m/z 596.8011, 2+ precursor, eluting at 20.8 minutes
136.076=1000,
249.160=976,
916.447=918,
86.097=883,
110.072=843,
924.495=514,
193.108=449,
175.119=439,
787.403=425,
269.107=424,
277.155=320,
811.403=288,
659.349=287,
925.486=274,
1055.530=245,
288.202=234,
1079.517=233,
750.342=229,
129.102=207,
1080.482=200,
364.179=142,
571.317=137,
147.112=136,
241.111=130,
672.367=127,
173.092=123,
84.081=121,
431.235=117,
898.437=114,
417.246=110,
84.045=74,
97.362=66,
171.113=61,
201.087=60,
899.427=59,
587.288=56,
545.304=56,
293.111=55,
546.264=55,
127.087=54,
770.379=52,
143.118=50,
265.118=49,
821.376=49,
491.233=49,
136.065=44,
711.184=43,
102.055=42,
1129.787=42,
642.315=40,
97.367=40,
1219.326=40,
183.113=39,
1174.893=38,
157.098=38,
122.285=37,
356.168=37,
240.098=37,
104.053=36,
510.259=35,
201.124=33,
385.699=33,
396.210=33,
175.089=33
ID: LYEQNQELR
Match probability: 50%
Also possible: IYEQNQELR, 50%
The I/L forms fit the peaks equally well.
Measured neutral mass: 1191.588 Da
What each peak is for the first candidate: 175.12 is y1, 288.20 is y2, 417.25 is y3, 545.30 is y4, 659.35 is y5, 787.40 is y6, 916.45 is y7, 1079.52 is y8, 277.16 is b2, 642.32 is y5-17, 770.38 is y6-17, 898.44 is y7-18, 899.43 is y7-17, 249.16 is a2, 265.12 is YE-28 internal, 293.11 is YE internal, 84.05 is E-18 immonium, 86.10 is L/I immonium, 102.06 is E immonium, 136.08 is Y immonium

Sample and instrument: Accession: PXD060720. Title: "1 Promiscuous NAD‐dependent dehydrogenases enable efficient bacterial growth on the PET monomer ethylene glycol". Sample source (organism): Paracoccus denitrificans SD1. Experimental condition: material: cells. Protease used: trypsin. The instrument in this experiment was Orbitrap Exploris 480; ions were fragmented by HCD.